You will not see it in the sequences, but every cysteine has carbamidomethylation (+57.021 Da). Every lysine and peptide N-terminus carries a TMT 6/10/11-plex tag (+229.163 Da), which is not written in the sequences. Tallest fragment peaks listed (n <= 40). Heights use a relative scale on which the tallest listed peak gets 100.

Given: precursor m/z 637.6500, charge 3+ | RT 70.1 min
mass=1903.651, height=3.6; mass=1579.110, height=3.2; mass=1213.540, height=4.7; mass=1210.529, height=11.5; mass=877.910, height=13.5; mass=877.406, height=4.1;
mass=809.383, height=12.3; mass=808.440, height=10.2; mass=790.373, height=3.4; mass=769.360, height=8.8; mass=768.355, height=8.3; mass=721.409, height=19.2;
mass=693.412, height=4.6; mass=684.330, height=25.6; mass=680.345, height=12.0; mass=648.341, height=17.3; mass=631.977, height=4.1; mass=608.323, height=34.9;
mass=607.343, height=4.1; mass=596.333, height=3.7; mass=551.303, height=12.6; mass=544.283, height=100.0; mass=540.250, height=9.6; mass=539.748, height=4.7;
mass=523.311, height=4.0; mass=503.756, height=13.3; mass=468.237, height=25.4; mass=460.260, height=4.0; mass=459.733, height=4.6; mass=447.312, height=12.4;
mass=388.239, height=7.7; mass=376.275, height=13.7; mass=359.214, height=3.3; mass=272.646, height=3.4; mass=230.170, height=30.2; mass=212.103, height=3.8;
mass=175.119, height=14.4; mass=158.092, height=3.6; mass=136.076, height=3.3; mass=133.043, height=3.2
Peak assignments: 133.04 = imm(C(cam)), 136.08 = imm(Y), 158.09 = y1-NH3, 175.12 = y1, 212.10 = internal PN, 230.17 = intact tag, 272.65 = y5^2, 388.24 = b2, 523.31 = a3, 544.28 = y5, 551.30 = b3, 608.32 = b4, 631.98 = precursor-NH3^3, 684.33 = b10^2, 693.41 = a5, 721.41 = b5, 808.44 = b6
First choice: GTYGLSCQRDPNTGR (confidence 99%)
Mods: only the fixed ones
Formula: C75[13C]4H128N25[15N]O27S
Error: +0.7 ppm
Explained intensity: 59%
Stretches of unproven order: G1-T2, C7-D10, P11-G14

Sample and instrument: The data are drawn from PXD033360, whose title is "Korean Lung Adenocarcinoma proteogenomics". Sample source (organism): Homo sapiens. Recorded for this sample: material: lung tissue; clinical group: never-smoker lung adenocarcinoma without EGFR or ALK alteration; extract: tryptic peptides, high-pH reversed-phase fraction, global proteome; fraction: 12. Protease: trypsin. Precursors were fragmented using HCD; instrument: Q Exactive.